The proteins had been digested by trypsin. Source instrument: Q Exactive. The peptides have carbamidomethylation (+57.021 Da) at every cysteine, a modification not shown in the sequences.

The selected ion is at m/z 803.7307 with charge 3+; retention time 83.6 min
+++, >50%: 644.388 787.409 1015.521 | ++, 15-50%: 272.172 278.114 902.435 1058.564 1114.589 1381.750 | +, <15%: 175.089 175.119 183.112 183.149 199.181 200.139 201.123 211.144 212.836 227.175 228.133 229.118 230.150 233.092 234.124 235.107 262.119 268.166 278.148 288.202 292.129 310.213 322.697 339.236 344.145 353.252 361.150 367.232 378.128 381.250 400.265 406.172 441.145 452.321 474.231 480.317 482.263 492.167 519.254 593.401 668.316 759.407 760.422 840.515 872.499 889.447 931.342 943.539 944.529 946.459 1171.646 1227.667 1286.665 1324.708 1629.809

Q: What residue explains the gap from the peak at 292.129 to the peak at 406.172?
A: Spacing 114.043 -> asparagine (N), residue mass 114.043.

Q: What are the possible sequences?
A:
#1 GAYNINFDDIDLDAIDPFKPR (very high, 99%)

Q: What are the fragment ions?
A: 644.388: y5, 272.172: y2, 1381.750: y12-H2O, 1058.564: y9, 759.407: y6, 175.119: y1, 1286.665: y11, 943.539: y8, 1171.646: y10, 378.128: int FDD, 344.145: int DDI, 292.129: b3, 322.697: y5++, 400.265: y3, 406.172: b4, 1629.809: y14, 519.254: b5, 872.499: y7

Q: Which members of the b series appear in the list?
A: b3, b4 and b5.